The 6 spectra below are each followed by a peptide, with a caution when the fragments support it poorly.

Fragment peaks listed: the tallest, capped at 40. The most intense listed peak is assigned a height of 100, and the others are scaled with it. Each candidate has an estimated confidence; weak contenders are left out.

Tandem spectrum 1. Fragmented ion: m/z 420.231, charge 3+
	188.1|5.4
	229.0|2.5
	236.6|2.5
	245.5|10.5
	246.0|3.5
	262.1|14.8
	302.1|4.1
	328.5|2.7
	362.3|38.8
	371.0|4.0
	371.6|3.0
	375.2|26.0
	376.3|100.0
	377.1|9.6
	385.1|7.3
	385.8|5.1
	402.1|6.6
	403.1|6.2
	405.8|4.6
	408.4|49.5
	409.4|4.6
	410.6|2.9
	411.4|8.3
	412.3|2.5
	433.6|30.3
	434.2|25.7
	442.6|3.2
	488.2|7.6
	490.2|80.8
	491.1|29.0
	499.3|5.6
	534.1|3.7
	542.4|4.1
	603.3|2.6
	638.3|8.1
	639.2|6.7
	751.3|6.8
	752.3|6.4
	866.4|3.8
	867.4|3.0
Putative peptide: no confident match

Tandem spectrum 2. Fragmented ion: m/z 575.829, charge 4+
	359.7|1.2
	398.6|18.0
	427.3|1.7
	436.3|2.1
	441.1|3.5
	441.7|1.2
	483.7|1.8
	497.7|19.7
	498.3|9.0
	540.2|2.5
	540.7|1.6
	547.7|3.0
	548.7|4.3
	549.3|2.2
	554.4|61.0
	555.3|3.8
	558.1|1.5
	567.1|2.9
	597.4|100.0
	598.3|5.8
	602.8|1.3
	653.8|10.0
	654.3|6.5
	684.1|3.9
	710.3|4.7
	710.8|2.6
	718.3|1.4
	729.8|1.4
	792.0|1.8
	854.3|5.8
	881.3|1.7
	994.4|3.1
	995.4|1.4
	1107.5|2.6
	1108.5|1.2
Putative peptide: LHRPDVYLLPPAREQLNLR
Assignment confidence: good, 90%
Order taken from the database: L1-H2, R3-Y7, P11-R19
What each peak is: 398.6 is y10^3+ | 497.7 is b8^2+ | 548.7 is y9^2+ | 554.4 is b9^2+ | 597.4 is y10^2+ | 653.8 is y11^2+ | 684.1 is y17^3+ | 710.3 is y12^2+ | 994.4 is b8 | 995.4 is b8 13C | 1107.5 is b9 | 1108.5 is b9 13C

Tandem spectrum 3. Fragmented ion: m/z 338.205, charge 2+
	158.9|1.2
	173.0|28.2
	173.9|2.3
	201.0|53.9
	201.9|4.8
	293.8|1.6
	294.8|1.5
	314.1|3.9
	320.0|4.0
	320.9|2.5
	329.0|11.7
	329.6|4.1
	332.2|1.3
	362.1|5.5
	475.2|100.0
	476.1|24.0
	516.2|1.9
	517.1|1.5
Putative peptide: unknown

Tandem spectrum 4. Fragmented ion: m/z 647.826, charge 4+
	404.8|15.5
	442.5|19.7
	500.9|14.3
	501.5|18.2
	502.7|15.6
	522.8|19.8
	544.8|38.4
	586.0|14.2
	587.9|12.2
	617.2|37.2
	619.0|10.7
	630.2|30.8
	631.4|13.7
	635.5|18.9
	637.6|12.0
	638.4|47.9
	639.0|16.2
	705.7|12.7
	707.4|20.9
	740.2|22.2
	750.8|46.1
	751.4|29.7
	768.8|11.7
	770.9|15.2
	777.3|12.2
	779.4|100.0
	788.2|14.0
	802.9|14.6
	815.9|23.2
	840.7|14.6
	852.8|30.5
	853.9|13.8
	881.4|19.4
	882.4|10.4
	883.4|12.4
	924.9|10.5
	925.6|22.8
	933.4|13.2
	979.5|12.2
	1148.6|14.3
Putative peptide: VSHGEMVSGFGPIYNYKDTIVFK
Assignment confidence: good, 90%
Protein match: C4b-binding protein alpha chain (C4BPA, P04003); Order taken from the database: V1-V7, P12-V21, F22-K23
What each peak is: 544.8 is b11^2+ | 617.2 is y16^3+ | 740.2 is b7 | 750.8 is y12^2+ | 779.4 is y13^2+ | 852.8 is y14^2+ | 881.4 is y15^2+ | 924.9 is y16^2+ or b17-H2O^2+ | 1148.6 is b21^2+

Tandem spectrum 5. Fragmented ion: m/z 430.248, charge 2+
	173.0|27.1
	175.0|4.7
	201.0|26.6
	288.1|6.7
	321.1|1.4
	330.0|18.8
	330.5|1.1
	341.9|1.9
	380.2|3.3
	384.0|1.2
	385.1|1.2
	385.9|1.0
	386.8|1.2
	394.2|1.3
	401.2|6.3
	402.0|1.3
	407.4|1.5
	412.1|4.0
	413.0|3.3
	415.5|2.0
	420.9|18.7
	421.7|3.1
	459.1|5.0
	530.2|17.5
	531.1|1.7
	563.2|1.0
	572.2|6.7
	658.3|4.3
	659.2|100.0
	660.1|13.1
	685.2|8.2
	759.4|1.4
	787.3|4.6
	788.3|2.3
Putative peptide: ISELIER
Assignment confidence: tentative, 55%
What each peak is: 173.0 is a2 | 175.0 is y1 | 201.0 is b2 | 330.0 is b3 | 420.9 is precursor-H2O^2+ | 530.2 is y4 | 531.1 is y4 13C | 659.2 is y5 | 660.1 is y5 13C | 685.2 is b6

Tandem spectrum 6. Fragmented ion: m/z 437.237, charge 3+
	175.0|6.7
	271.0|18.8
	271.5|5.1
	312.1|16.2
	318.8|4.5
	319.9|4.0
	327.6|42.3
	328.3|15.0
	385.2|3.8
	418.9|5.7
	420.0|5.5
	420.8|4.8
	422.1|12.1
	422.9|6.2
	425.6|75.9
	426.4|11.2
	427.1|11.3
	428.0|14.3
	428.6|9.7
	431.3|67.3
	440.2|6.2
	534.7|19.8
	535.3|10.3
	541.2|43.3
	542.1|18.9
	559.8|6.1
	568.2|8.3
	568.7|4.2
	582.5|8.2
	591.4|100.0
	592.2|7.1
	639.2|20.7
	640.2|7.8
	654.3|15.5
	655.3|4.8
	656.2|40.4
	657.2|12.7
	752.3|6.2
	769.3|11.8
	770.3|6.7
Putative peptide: KLNNGEITQHR
Assignment confidence: firm, 99%
Protein match: C4b-binding protein alpha chain (C4BPA, P04003); Order taken from the database: N3-E6
What each peak is: 175.0 is y1 | 271.0 is y4^2+ | 312.1 is y2 | 327.6 is y5^2+ | 385.2 is b7^2+ | 422.1 is y3-H2O | 427.1 is b8-NH3^2+ or b8-H2O^2+ | 431.3 is precursor-H2O^3+ | 440.2 is y3 | 534.7 is y9^2+ | 541.2 is y4 | 542.1 is y4 13C | 568.2 is b10^2+ | 591.4 is y10^2+ | 639.2 is b6-NH3 | 640.2 is b6-NH3 13C | 654.3 is y5 | 655.3 is y5 13C | 656.2 is b6 | 657.2 is b6 13C | 752.3 is b7-NH3 | 769.3 is b7 | 770.3 is b7 13C

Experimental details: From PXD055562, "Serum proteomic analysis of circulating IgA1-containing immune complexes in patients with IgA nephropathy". The specimen is from Homo sapiens. Digestion: trypsin. Run on LTQ Orbitrap Velos. Expect fragment mass errors of up to 0.5 m/z.